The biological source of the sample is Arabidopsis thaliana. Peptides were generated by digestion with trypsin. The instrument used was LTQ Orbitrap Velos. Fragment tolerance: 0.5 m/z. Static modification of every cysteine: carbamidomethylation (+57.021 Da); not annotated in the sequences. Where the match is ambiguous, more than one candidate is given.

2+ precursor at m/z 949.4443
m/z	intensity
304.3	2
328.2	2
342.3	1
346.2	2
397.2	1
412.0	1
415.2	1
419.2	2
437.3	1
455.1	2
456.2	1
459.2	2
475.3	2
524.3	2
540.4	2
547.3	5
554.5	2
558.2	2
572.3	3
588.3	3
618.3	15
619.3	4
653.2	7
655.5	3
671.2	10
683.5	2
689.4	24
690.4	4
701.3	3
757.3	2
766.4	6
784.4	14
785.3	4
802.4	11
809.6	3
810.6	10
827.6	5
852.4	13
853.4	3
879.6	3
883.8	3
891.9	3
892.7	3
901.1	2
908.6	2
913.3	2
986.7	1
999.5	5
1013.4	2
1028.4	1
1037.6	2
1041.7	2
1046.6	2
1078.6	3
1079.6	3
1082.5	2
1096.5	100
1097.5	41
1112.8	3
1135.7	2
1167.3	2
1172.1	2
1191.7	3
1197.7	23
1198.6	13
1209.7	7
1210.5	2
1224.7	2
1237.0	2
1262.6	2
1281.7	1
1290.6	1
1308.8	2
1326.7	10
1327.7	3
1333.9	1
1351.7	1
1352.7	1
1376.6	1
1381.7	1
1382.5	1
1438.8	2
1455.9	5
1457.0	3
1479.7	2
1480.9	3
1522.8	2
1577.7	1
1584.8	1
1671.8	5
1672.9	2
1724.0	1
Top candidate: ILSEEETPFYAAQDER (0.99)
Mass error: -0.0 ppm
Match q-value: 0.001
Residues the ladder does not order: S3-E5, E15-R16
Fragment annotation: 304.3 y2, 419.2 y3, 547.3 y4, 618.3 y5, 689.4 y6, 852.4 y7, 999.5 y8, 1096.5 y9, 1197.7 y10, 1326.7 y11, 1671.8 y14, 572.3 b5, 701.3 b6, 802.4 b7, 1046.6 b9, 1209.7 b10, 1351.7 b12, 1479.7 b13, 1078.6 y9-H2O, 1079.6 y9-NH3, 1308.8 y11-H2O, 554.5 b5-H2O, 683.5 b6-H2O, 784.4 b7-H2O, 1191.7 b10-H2O, 1262.6 b11-H2O, 619.3 y5 isotope, 690.4 y6 isotope, 785.3 b7-H2O isotope, 853.4 y7 isotope, 1097.5 y9 isotope, 1198.6 y10 isotope, 1210.5 b10 isotope, 1327.7 y11 isotope, 1352.7 b12 isotope, 1672.9 y14 isotope